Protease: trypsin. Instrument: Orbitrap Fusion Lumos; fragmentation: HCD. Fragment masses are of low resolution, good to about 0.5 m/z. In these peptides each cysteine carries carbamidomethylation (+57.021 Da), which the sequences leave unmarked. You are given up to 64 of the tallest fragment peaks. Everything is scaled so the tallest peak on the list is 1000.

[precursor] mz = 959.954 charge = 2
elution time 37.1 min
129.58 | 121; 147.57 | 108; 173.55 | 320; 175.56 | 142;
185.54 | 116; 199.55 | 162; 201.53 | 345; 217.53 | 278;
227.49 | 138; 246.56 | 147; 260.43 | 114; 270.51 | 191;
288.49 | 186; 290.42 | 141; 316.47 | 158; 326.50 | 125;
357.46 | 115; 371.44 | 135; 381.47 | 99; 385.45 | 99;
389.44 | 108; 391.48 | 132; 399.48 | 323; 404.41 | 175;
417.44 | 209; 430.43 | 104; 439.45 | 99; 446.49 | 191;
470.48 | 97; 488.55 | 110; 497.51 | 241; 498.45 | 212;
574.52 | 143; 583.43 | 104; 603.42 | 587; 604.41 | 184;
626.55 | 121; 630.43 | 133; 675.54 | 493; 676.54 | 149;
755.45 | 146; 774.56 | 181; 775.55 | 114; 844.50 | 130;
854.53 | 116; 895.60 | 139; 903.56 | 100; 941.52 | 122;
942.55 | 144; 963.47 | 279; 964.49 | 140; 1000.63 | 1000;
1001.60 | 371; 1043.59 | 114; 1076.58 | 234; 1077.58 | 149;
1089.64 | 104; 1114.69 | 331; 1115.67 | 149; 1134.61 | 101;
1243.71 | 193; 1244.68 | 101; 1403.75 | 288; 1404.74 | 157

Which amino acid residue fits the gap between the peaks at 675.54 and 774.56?
A gap of 99.02 fits valine (V), residue mass 99.07.

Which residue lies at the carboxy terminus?
It is lysine (K).

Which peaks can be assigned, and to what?
y9 at 1000.63, y6 at 675.54, y9 M+1 at 1001.60, y10 at 1114.69, y12 at 1403.75, b4 at 417.44, y11 at 1243.71, y4 at 446.49, y7 at 774.56, y12 M+1 at 1404.74, y10 M+1 at 1115.67, y5 at 574.52, y7 M+1 at 775.55, a3 at 260.43, y8 at 903.56

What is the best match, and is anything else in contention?
SLSEVCENPEVTQAEVK - firm

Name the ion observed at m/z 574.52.
The m/z 574.52 peak is y5, meaning the last 5 residues (QAEVK), charge 1+.

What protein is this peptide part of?
Dystonin-like (A0A913WYD5), residues 5084 to 5100.

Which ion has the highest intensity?
m/z 1000.63: y9, the last 9 residues (PEVTQAEVK), charge 1+.